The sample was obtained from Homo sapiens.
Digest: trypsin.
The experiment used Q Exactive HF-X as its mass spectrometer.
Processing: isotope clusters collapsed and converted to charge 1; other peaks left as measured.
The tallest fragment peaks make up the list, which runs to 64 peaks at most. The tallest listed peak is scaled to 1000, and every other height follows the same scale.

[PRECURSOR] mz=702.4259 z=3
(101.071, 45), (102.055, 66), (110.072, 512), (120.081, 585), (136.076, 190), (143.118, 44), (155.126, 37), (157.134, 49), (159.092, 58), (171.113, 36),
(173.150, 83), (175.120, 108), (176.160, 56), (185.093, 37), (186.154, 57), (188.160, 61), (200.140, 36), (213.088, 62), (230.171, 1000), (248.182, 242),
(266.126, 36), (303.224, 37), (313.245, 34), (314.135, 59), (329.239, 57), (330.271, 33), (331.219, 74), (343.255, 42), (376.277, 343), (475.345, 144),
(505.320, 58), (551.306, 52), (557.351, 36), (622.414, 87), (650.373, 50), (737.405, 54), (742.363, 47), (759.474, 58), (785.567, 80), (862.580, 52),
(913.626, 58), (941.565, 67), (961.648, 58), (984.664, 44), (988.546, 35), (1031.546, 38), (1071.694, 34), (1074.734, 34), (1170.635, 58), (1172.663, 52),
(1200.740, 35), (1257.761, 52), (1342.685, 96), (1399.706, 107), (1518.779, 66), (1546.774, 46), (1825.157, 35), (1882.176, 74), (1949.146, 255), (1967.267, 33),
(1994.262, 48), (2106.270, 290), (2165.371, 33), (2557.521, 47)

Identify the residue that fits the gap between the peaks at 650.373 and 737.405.
The gap amounts to 87.032; the matching residue is serine (S) at residue mass 87.032.

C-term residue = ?
It is lysine (K).

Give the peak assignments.
376.28: y1; 505.32: y2; 862.58: y3; 961.65: y4; 1074.73: y5; 331.22: b1; 551.31: b3; 650.37: b4; 737.41: b5; 1031.55: b7; 303.22: a1; 102.06: imm E; 120.08: imm F; 136.08: imm Y; 230.17: whole tag

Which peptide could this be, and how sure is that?
[TMT6plex]-TYGVSFFLVK[TMT6plex]EK[TMT6plex] (prob. 0.99)

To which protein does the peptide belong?
Talin-1 (TLN1, Q9Y490), residues 307 to 318; it is shared, with other genes numbering 1.